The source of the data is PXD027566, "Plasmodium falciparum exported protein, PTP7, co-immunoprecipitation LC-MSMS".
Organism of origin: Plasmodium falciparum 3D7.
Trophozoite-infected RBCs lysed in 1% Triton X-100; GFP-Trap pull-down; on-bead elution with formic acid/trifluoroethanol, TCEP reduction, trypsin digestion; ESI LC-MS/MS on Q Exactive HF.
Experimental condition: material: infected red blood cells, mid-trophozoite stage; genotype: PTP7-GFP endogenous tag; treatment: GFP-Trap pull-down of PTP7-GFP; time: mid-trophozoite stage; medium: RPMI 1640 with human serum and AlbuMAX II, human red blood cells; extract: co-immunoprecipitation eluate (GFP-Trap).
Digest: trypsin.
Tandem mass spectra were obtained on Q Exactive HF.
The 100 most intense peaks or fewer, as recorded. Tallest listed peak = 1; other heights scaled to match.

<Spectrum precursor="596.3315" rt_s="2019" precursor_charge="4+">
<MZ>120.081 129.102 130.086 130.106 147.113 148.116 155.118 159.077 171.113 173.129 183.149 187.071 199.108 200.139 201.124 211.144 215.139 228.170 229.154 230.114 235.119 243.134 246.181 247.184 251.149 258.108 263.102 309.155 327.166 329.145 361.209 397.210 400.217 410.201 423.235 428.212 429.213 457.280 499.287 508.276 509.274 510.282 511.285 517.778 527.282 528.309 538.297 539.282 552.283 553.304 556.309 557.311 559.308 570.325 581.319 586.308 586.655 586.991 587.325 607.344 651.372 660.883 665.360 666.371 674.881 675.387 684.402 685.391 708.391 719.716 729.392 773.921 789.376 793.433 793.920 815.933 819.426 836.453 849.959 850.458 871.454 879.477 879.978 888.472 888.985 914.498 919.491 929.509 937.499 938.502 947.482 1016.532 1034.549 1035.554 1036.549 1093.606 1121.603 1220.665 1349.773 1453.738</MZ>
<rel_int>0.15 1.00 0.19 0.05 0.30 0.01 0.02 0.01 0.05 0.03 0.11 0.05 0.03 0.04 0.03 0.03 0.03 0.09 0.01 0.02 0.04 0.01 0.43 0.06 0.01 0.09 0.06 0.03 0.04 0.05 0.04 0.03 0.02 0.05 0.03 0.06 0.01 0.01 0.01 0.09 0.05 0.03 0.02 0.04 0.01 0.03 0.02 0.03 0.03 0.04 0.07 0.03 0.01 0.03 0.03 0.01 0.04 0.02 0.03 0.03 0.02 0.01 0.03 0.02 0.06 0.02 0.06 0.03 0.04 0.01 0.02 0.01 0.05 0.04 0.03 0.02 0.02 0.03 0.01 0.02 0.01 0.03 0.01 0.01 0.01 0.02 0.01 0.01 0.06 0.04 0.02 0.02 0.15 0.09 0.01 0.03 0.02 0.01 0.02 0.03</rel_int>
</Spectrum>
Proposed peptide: KVGEAAKLEATLHPTQTVFDVK
Estimated confidence: almost certain, 99%
Molecular formula: C107H176N28O33; Calculated mass: 2381.2955 Da; Intensity explained: 80%; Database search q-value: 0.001; From protein: Endoplasmic reticulum chaperone BIP (PF3D7_0917900, Q8I2X4); Species: Plasmodium falciparum; Order not shown by the fragments: K1-V2, G3-A6, L8-A10, T11-L12
Fragment ions: 120.081 immonium F | 129.102 y1-18 | 130.086 y1-17 | 130.106 y1-18 M+1 | 147.113 y1 | 148.116 y1 M+1 | 159.077 internal GE-28 | 173.129 internal TV-28 | 187.071 internal GE | 199.108 b4-17^2 | 200.139 internal AK | 201.124 internal TV | 211.144 b2-17 | 215.139 internal TL | 228.170 b2 | 229.154 y2-17 | 230.114 internal TQ | 235.119 internal HP | 243.134 internal LE | 246.181 y2 | 247.184 y2 M+1 | 251.149 internal LH | 258.108 internal GEA | 263.102 internal FD | 309.155 internal PTQ-18 | 327.166 internal PTQ | 329.145 internal GEAA | 361.209 y3 | 397.210 b4-17 | 400.217 internal EAAK | 423.235 internal ATLH | 428.212 internal PTQT | 429.213 internal PTQT M+1 | 499.287 b10^2 | 508.276 y4 | 517.778 y9^2 | 527.282 internal PTQTV | 528.309 a6 | 538.297 b6-18 | 539.282 b6-17 | 556.309 b6 | 557.311 b6 M+1 | 586.308 y10^2 | 607.344 y5 | 666.371 b13-17^2 | 674.881 b13^2 | 675.387 b13^2 M+1 | 684.402 b7 | 708.391 y6 | 819.426 y7-17 | 836.453 y7 | 849.959 y15^2 | 850.458 y15^2 M+1 | 879.477 b17-18^2 | 879.978 b17-18^2 M+1 | 919.491 y8-18 | 929.509 b18-17^2 | 937.499 y8 | 938.502 y8 M+1 | 1016.532 y9-18 | 1034.549 y9 | 1035.554 y9 M+1 | 1036.549 y9 M+2